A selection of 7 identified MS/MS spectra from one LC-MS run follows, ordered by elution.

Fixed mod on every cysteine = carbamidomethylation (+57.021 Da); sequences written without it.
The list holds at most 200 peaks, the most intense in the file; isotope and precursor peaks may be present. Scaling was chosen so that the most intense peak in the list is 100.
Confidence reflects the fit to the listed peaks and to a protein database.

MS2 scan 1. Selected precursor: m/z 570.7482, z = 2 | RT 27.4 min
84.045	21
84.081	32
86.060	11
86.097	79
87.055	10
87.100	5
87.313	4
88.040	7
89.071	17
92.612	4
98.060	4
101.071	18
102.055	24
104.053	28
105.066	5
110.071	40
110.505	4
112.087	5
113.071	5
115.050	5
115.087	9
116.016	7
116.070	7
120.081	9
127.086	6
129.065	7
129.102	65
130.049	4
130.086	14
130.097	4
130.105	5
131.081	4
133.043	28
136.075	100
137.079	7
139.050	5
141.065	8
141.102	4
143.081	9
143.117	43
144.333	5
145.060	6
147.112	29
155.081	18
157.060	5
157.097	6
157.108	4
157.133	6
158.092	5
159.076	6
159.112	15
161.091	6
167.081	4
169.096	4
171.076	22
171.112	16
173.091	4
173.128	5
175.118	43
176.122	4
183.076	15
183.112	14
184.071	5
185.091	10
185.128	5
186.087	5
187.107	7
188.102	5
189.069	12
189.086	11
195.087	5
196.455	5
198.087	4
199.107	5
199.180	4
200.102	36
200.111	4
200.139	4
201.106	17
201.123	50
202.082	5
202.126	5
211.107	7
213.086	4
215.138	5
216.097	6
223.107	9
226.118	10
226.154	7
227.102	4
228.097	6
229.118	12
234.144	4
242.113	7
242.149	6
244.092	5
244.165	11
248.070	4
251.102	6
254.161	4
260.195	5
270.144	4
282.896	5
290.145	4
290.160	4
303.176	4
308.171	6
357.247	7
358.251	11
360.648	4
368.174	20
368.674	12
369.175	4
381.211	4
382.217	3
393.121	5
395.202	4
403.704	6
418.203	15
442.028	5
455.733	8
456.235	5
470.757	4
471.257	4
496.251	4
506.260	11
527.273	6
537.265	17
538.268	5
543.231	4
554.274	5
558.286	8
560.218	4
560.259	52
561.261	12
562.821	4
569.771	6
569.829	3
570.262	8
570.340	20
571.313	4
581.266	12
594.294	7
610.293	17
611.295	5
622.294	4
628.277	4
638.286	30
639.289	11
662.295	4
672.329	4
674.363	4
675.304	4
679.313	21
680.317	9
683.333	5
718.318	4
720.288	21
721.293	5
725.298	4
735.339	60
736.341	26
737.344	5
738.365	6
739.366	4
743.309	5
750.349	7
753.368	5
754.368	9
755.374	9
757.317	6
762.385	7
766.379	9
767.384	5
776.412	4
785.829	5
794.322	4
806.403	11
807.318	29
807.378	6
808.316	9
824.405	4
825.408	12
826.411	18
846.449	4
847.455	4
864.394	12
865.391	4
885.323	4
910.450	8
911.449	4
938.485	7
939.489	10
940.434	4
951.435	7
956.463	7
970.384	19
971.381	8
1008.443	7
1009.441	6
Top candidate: GIYSCPQCR (confidence 99%)
Calculated mass: 1139.4852 Da
Peak assignments:
imm Q-17: 84.045
imm L/I: 86.097
imm L/I iso1: 87.100
imm Q: 101.071
imm R-17: 112.087
imm C(cam): 133.043
imm Y: 136.075
imm Y iso1: 137.079
a2: 143.117
y1-18: 157.108
y1-17: 158.092
b2: 171.112
y1: 175.118
y1 iso1: 176.122
y5^2: 360.648
y4-17: 543.231
y4: 560.259
y4 iso1: 561.261
y5: 720.288
y5 iso1: 721.293
y6: 807.318
y6 iso1: 808.316
y7: 970.384
y7 iso1: 971.381
Probably co-isolated: GSIHTCSCAPGYGGER (3+, m/z 570.24): b2 145.060, b4 395.202, y4 418.203, b5 496.251, y5 581.266, y6 638.286, y7 735.339, b7 743.309

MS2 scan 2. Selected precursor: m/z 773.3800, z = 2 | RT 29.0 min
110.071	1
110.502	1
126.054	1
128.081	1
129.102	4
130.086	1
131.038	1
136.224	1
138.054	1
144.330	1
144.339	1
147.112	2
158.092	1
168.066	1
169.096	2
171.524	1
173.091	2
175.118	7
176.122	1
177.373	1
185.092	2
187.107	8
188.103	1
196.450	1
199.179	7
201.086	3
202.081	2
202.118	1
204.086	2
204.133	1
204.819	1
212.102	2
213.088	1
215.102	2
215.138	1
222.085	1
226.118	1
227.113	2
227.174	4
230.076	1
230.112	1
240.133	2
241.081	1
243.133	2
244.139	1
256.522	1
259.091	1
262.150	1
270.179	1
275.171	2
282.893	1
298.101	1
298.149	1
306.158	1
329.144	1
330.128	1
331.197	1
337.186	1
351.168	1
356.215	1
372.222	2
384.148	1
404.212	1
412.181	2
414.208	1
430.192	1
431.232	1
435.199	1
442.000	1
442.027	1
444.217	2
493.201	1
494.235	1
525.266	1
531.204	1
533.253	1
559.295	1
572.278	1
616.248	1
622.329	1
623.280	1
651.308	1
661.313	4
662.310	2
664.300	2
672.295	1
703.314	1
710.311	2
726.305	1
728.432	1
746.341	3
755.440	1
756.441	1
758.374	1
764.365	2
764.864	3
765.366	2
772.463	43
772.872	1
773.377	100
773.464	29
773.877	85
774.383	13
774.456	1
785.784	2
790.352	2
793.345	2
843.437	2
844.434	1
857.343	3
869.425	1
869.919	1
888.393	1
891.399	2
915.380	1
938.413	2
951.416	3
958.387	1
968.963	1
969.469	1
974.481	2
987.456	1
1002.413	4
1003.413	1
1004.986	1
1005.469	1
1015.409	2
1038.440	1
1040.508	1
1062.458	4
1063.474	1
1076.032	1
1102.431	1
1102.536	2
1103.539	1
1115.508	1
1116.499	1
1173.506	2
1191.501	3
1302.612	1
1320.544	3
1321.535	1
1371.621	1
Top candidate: SRAEQMANVQNAAR (confidence 99%)
Calculated mass: 1544.7478 Da
Organism: Sparus aurata
Peak assignments:
y1-17: 158.092
y1: 175.118
y1 iso1: 176.122
b2-17: 227.113
b2: 244.139
b3-17: 298.149
internal AEQ: 329.144
y4-17: 414.208
y4: 431.232
b4: 444.217
b9^2: 494.235
y5: 559.295
b5: 572.278
b6: 703.314
parent-18^2: 764.365
parent-17^2: 764.864
parent-17^2 iso1: 765.366
parent^2: 773.377
parent^2 iso1: 773.877
parent^2 iso2: 774.383
y8: 843.437
y8 iso1: 844.434
b8: 888.393
y9: 974.481
b9: 987.456
y10: 1102.536
y10 iso1: 1103.539
b10: 1115.508
y12: 1302.612
b13: 1371.621
Probably co-isolated: LLEEGNTEGAEEQK (2+, m/z 773.86): y1 147.112, b2 227.174, y2 275.171, b3 356.215, y3 404.212, y4 533.253, y6 661.313, y7 790.352, y8 891.399, y10 1062.458, y11 1191.501, y12 1320.544

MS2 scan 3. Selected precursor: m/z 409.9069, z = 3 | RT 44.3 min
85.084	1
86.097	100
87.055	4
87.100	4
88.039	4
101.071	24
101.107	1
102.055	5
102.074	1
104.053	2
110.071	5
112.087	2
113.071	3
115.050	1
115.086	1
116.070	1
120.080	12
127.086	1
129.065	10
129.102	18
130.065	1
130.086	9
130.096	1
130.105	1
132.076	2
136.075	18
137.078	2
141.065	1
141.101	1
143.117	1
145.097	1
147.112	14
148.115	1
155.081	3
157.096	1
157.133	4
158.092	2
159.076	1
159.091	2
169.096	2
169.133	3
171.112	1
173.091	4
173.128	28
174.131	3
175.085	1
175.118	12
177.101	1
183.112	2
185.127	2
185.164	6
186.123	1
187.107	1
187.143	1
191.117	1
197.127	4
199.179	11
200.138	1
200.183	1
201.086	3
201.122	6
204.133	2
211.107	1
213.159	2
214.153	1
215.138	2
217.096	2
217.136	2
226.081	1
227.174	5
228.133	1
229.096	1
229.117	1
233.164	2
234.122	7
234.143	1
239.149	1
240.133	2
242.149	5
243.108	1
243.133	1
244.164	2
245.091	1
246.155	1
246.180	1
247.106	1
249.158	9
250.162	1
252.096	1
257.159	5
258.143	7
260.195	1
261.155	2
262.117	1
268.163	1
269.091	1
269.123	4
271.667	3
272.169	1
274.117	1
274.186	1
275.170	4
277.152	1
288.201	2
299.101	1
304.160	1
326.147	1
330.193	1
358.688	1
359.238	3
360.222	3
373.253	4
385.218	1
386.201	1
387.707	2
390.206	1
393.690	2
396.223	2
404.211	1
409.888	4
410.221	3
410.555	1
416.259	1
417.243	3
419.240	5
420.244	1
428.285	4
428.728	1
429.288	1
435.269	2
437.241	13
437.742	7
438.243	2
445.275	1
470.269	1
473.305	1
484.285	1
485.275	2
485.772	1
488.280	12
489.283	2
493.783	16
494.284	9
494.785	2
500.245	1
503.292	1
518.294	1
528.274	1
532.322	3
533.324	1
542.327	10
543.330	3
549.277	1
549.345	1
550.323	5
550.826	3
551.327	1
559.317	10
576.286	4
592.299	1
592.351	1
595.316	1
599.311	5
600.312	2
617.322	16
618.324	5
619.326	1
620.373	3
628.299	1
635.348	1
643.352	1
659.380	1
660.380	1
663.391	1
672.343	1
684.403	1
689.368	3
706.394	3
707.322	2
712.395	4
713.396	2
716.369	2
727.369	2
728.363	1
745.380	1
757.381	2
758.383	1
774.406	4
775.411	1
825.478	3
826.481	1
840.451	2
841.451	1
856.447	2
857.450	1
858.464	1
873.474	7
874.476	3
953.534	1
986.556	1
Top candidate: GALLVDRVEQK (confidence 99%)
Calculated mass: 1226.6983 Da
Peak assignments:
imm L/I: 86.097
imm L/I iso1: 87.100
imm D: 88.039
a2: 101.071
imm K: 101.107
imm E: 102.055
a2 iso1: 102.074
imm R-17: 112.087
b2: 129.065
y1-18: 129.102
y1-17: 130.086
y1: 147.112
y1 iso1: 148.115
a3: 214.153
b3: 242.149
y2-18: 257.159
y2-17: 258.143
y2: 275.170
y5^2: 330.193
internal RVE: 385.218
y3-18: 386.201
y6^2: 387.707
y3: 404.211
y7-17^2: 428.728
y7^2: 437.241
y7^2 iso1: 437.742
y7^2 iso2: 438.243
internal VDRV: 470.269
internal LVDR: 484.285
y8^2: 493.783
y8^2 iso1: 494.284
y8^2 iso2: 494.785
internal DRVE: 500.245
y9^2: 550.323
y9^2 iso1: 550.826
y9^2 iso2: 551.327
y5: 659.380
y6-17: 757.381
y6-17 iso1: 758.383
y6: 774.406
y6 iso1: 775.411
y7-17: 856.447
y7-17 iso1: 857.450
y7: 873.474
y7 iso1: 874.476
b9: 953.534
y8: 986.556

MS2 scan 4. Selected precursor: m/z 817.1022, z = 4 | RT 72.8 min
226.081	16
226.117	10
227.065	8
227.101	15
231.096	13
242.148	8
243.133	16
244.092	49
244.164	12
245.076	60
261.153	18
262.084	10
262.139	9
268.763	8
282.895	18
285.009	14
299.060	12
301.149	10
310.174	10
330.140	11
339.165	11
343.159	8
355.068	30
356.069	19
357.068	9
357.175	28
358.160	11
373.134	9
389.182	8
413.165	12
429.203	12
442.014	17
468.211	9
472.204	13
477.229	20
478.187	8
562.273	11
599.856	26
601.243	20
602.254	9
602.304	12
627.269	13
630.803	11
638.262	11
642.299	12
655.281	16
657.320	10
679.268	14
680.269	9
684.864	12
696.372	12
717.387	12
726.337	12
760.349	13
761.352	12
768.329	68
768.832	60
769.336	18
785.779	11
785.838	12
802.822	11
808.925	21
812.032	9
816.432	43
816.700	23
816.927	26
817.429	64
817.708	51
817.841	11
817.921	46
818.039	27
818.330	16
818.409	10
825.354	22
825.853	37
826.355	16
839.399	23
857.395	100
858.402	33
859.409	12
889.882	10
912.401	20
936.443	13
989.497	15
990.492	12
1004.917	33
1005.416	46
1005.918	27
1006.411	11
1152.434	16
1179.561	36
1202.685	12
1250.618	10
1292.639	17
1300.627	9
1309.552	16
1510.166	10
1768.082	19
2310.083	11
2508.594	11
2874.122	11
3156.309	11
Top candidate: DELNELDQSNVTEENPEGEEHPPADSENK (confidence 90%)
Calculated mass: 3264.3814 Da
Organism: Sparus aurata
Peak assignments:
b2-18: 227.065
b2: 245.076
y2: 261.153
internal SNV: 301.149
internal QSN: 330.140
internal ELN-18: 339.165
internal ELN: 357.175
b3: 358.160
internal EEN: 373.134
internal PEGE: 413.165
y8^2: 429.203
b4: 472.204
y4: 477.229
b5: 601.243
y12^2: 655.281
internal PEGEEH: 679.268
internal PEGEEH iso1: 680.269
y7: 760.349
y7 iso1: 761.352
y14^2: 768.329
y14^2 iso1: 768.832
y14^2 iso2: 769.336
y15^2: 825.354
y15^2 iso1: 825.853
y15^2 iso2: 826.355
y8-18: 839.399
y8: 857.395
y8 iso1: 858.402
y8 iso2: 859.409
y16^2: 889.882
y18^2: 1004.917
y18^2 iso1: 1005.416
y18^2 iso2: 1005.918
y18^2 iso3: 1006.411
y12: 1309.552

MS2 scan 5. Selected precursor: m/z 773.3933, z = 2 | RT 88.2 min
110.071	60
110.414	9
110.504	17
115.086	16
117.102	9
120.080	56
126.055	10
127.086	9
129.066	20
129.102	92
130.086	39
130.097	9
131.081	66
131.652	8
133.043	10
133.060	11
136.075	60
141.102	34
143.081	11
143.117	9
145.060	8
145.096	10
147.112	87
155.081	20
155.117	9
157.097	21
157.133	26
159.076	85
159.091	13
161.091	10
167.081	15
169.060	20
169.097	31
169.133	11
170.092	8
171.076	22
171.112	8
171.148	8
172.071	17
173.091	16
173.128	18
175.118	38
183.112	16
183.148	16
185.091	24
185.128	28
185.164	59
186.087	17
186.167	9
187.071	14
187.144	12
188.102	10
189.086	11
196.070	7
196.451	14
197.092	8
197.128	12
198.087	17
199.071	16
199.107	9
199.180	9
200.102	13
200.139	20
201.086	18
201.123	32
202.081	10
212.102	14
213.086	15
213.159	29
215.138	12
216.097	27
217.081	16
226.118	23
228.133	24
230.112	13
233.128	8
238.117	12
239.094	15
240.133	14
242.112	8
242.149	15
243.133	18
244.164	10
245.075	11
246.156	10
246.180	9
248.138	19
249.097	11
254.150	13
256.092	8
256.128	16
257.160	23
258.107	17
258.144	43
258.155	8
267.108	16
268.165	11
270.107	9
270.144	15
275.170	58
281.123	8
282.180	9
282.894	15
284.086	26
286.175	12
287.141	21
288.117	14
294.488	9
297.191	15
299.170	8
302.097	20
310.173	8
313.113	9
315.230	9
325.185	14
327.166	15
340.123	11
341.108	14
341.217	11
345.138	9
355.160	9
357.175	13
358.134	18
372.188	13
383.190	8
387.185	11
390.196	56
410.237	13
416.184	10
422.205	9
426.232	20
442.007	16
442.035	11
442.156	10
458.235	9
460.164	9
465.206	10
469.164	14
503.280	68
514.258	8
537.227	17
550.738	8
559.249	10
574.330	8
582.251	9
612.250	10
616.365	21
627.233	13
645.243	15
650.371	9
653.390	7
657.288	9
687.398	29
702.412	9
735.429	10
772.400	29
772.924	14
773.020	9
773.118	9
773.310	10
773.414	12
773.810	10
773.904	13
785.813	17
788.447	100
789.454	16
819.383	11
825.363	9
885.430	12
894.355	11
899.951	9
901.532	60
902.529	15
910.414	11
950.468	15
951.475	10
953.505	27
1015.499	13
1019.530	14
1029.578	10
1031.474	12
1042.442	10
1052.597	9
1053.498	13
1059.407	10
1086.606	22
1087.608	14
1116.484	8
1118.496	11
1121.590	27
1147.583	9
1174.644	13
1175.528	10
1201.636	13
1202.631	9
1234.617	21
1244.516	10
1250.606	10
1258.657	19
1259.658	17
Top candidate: SAEGDGQITAILDQK (confidence 99%)
Calculated mass: 1544.7682 Da
Organism: Sparus aurata
Peak assignments:
y1-18: 129.102
y1-17: 130.086
a2: 131.081
y1: 147.112
b2: 159.076
y2-18: 257.160
internal AEG: 258.107
y2-17: 258.144
internal ITA-18: 268.165
b3-18: 270.107
y2: 275.170
internal EGD-18: 284.086
internal ITA: 286.175
b3: 288.117
internal GQI: 299.170
internal EGD: 302.097
b4: 345.138
internal LDQ: 357.175
internal GDGQ: 358.134
y3-18: 372.188
y3: 390.196
b5-18: 442.156
b5: 460.164
y4: 503.280
y5: 616.365
b7-18: 627.233
b7: 645.243
y6: 687.398
y7: 788.447
y7 iso1: 789.454
y8: 901.532
y8 iso1: 902.529
y10: 1086.606
y10 iso1: 1087.608
y11: 1201.636
y11 iso1: 1202.631
y12: 1258.657
y12 iso1: 1259.658

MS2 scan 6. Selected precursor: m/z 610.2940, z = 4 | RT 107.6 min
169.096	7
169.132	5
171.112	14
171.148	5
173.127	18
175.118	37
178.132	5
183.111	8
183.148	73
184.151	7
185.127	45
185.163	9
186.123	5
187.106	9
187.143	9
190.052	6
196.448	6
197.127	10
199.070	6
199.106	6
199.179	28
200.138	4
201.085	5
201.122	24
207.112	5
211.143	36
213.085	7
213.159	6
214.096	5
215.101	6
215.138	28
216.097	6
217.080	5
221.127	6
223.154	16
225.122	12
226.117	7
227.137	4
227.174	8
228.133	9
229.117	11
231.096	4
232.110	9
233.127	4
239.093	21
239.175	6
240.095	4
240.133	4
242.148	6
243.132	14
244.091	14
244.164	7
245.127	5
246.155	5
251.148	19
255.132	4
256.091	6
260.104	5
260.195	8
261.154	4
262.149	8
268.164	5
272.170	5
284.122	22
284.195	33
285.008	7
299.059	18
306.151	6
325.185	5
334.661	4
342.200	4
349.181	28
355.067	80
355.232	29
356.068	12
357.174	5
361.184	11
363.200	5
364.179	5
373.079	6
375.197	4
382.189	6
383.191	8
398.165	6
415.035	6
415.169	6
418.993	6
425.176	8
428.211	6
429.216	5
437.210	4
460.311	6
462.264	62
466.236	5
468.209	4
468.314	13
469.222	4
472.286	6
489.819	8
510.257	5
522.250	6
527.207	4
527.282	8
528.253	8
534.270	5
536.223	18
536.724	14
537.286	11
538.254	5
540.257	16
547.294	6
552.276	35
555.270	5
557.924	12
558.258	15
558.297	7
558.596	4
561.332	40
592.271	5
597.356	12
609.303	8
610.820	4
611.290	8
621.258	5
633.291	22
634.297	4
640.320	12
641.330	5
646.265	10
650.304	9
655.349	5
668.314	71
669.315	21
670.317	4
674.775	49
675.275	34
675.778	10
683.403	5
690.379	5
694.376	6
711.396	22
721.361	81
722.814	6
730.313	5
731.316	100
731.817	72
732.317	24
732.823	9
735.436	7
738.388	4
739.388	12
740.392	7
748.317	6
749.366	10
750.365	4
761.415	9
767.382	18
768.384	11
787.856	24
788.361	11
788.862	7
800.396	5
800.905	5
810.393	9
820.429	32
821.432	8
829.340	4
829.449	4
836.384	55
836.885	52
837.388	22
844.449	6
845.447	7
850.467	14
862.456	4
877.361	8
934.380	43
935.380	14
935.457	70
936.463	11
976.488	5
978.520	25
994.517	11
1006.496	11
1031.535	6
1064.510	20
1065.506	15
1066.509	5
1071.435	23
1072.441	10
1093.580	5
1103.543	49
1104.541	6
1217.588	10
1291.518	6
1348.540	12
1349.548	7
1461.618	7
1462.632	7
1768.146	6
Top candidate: HIMSAAGVPIIGGYHGEDQSNER (confidence 99%)
Calculated mass: 2437.1445 Da
Organism: Sparus aurata
Peak assignments:
y1: 175.118
a2: 223.154
internal AGV: 228.133
b2: 251.148
internal IIG: 284.195
b6^2: 306.151
internal AGVP: 325.185
b7^2: 334.661
b3-18: 364.179
b3: 382.189
internal GGYH: 415.169
b4: 469.222
b5-18: 522.250
y9^2: 536.223
y9^2 iso1: 536.724
b5: 540.257
y15^3: 557.924
y15^3 iso1: 558.258
y15^3 iso2: 558.596
y5: 633.291
y5 iso1: 634.297
a7: 640.320
y11^2: 646.265
b7-18: 650.304
b7: 668.314
b7 iso1: 669.315
b7 iso2: 670.317
y12^2: 674.775
y12^2 iso1: 675.275
y12^2 iso2: 675.778
y6-18: 730.313
y13^2: 731.316
y13^2 iso1: 731.817
y13^2 iso2: 732.317
y13^2 iso3: 732.823
a8: 739.388
a8 iso1: 740.392
y6: 748.317
b8-18: 749.366
b8-18 iso1: 750.365
b8: 767.382
b8 iso1: 768.384
y14^2: 787.856
y14^2 iso1: 788.361
y14^2 iso2: 788.862
y15^2: 836.384
y15^2 iso1: 836.885
y15^2 iso2: 837.388
y7: 877.361
y8: 934.380
y8 iso1: 935.380
y9: 1071.435
y9 iso1: 1072.441
y11: 1291.518
y12: 1348.540
y12 iso1: 1349.548
y13: 1461.618
y13 iso1: 1462.632

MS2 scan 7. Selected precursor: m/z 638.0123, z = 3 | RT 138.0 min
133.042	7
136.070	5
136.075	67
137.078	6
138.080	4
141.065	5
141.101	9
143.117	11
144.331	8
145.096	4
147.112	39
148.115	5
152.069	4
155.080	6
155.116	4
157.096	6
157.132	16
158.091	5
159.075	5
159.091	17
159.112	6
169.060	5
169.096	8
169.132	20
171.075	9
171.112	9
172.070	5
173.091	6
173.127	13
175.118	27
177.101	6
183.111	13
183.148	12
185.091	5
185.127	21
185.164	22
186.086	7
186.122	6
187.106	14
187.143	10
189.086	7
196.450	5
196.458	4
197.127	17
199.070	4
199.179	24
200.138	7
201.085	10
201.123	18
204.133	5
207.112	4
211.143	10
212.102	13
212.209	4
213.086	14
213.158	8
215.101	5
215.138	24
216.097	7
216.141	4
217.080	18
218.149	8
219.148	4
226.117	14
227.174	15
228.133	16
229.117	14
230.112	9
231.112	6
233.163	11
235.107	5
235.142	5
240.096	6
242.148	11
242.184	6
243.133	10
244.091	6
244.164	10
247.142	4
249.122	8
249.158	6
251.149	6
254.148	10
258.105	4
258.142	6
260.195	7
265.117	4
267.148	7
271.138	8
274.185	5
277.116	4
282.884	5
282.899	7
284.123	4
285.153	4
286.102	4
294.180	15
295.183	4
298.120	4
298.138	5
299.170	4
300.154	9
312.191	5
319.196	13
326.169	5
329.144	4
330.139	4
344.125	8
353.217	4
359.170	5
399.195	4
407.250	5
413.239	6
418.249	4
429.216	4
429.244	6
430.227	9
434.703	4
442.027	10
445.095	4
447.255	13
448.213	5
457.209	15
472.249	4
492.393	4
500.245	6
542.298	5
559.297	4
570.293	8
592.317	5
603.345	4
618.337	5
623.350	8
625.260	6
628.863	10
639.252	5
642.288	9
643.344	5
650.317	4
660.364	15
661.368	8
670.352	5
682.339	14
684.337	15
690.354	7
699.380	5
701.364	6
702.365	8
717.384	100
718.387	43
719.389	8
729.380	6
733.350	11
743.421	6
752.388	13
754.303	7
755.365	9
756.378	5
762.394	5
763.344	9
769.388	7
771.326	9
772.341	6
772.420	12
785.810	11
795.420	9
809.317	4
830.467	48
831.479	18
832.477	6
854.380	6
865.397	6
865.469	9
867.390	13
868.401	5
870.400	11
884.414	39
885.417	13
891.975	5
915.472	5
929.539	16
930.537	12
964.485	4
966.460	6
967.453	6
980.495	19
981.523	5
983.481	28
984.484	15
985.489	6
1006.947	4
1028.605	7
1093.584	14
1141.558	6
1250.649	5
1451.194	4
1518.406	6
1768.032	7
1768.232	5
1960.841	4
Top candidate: LPDMLNAEVVLGNVQTAK (confidence 99%)
Calculated mass: 1911.0135 Da
Organism: Sparus aurata
Peak assignments:
y1: 147.112
y1 iso1: 148.115
a2: 183.148
y2-18: 200.138
y2-17: 201.123
b2: 211.143
y2: 218.149
internal GNV: 271.138
internal LGN: 285.153
internal LNA: 299.170
internal AEV: 300.154
y3: 319.196
b3: 326.169
internal PDM: 344.125
internal MLN: 359.170
internal GNVQ: 399.195
a4: 429.216
y4-18: 429.244
y4-17: 430.227
y4: 447.255
b4: 457.209
a5: 542.298
b5: 570.293
internal PDMLNA: 642.288
y6-17: 643.344
y6: 660.364
y6 iso1: 661.368
b6: 684.337
y7-18: 699.380
y7: 717.384
y7 iso1: 718.387
y7 iso2: 719.389
b7: 755.365
y8: 830.467
b8-17: 867.390
b8: 884.414
b8 iso1: 885.417
y9: 929.539
y9 iso1: 930.537
b9-17: 966.460
b9: 983.481
b9 iso1: 984.484
b9 iso2: 985.489
y10: 1028.605

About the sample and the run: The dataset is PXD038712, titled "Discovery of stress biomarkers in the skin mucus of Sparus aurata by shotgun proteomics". The sample derives from Sparus aurata. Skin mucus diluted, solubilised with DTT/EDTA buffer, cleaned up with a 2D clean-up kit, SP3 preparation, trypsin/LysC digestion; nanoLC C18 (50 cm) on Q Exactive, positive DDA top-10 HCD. Sample conditions: material: skin mucus; treatment: hypoxia. Enzymatic digestion was performed using trypsin. Tandem mass spectra were obtained on Q Exactive.